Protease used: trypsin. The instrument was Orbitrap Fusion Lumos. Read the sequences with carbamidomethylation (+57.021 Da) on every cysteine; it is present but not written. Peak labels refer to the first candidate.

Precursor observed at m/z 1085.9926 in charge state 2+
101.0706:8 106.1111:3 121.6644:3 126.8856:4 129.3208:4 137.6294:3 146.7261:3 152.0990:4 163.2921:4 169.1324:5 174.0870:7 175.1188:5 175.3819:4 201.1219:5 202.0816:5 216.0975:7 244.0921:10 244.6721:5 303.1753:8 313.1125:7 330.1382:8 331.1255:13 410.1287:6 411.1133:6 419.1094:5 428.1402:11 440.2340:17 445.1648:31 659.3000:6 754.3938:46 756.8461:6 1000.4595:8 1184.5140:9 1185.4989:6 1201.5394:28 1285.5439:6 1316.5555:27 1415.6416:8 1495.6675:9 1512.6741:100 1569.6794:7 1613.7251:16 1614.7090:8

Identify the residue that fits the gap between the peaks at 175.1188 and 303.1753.
The observed gap, 128.0565, agrees with the residue mass of glutamine (Q), 128.0586.

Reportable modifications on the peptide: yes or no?
Negative.

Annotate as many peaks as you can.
{"175.1188": "y1", "303.1753": "y2", "440.2340": "y3", "754.3938": "y6", "1000.4595": "y8", "1201.5394": "y10", "1316.5555": "y11", "1415.6416": "y12", "1512.6741": "y13", "756.8461": "y13++", "1613.7251": "y14", "202.0816": "b2", "330.1382": "b3", "445.1648": "b4", "659.3000": "b6", "1184.5140": "y10-NH3", "1495.6675": "y13-NH3", "313.1125": "b3-NH3", "428.1402": "b4-NH3", "1285.5439": "b12-NH3", "174.0870": "a2", "216.0975": "int SQ", "244.0921": "int QD", "331.1255": "int SQD", "101.0706": "Imm-Q"}

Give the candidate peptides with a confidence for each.
NSQDITPVDNSMDSNIHQR, 0.99

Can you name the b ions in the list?
b2, b3, b4 and b6.

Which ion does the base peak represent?
For m/z 1512.6741, the assignment is y13: the last 13 residues (PVDNSMDSNIHQR), charge 1+.